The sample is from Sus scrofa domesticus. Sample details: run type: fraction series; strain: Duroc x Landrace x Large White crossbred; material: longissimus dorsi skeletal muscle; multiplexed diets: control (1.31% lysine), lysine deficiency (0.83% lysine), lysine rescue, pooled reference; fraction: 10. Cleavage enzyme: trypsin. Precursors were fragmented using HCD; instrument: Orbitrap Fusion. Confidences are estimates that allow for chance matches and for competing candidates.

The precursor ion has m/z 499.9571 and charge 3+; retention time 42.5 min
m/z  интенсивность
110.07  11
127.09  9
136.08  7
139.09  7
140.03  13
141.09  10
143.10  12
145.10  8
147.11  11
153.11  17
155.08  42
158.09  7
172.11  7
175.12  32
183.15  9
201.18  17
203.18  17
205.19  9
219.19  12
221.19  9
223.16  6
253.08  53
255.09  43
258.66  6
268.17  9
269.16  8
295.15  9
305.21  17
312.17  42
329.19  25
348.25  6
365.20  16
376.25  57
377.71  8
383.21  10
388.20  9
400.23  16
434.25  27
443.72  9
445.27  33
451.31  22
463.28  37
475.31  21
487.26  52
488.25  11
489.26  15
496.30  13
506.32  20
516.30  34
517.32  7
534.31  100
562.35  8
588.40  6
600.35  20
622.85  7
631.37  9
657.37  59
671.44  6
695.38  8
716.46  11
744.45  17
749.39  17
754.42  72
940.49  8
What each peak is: 175.12 (y1), 329.19 (y3), 400.23 (y4), 487.26 (y5), 600.35 (y6), 657.37 (y7), 754.42 (y8), 377.71 (y8++), 434.25 (y9++), 376.25 (b1), 463.28 (b2), 534.31 (b3), 631.37 (b4), 744.45 (b5), 158.09 (y1-NH3), 312.17 (y3-NH3), 445.27 (b2-H2O), 516.30 (b3-H2O), 348.25 (a1), 506.32 (a3), 716.46 (a5), 127.09 (internal PG-CO), 155.08 (internal PG), 268.17 (internal LPG)
Peptide matches:
1. (itraq8)-ASAPLPGLSAPGR (99%)
Modifications: an iTRAQ 8-plex tag on the N-terminus
Calculated mass: 1496.8618 Da
Measured neutral mass: 1496.849 Da
Residues the ladder does not order: P11-G12